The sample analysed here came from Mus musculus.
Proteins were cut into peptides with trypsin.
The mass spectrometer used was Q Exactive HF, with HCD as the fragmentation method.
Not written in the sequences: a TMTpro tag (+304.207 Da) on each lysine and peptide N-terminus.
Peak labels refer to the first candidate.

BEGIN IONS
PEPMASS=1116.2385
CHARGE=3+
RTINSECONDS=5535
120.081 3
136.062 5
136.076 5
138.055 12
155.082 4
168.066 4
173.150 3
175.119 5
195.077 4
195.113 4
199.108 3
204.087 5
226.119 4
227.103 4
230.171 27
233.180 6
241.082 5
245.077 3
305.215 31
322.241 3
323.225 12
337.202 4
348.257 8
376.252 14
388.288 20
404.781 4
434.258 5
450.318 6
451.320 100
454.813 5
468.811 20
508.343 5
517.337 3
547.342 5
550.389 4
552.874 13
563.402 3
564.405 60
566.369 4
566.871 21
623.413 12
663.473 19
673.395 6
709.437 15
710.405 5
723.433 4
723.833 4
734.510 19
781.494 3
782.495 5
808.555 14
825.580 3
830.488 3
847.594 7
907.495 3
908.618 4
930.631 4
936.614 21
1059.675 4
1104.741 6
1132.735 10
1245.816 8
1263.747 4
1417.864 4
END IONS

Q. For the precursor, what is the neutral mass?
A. Applying (m/z − 1.00728) × 3 yields 3345.694 Da.

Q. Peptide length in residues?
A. The peptide is 21 residues long.

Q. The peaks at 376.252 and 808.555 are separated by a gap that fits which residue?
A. The observed gap, 432.303, agrees with the residue mass of lysine (K) with a TMTpro tag, 432.302.

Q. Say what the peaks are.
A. y1 +K 451.320, y2 +L 564.405, y3 +V 663.473, y4 +A 734.510, y5 +L 847.594, b1 +A 376.252, b2 +K 808.555, b2++ 404.781, b3 +Q 936.614, b3++ 468.811, b4++ +P 517.337, b5 +V 1132.735, b5++ 566.871, b6 +I 1245.816, b6++ 623.413, b8 +GD 1417.864, b8++ 709.437, b10++ +QN 830.488, y6-CH4SO 930.631, y7-CH4SO 1059.675, a1 348.257, a3 908.618, a5 1104.741, internal-QP 226.119, internal-DE 245.077, cleaved tag 305.215

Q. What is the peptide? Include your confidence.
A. AKQPVIGDQNS(+79.97)DS(+79.97)DEM(+15.99)LAVLK
P(correct): 99%
Close rivals: none close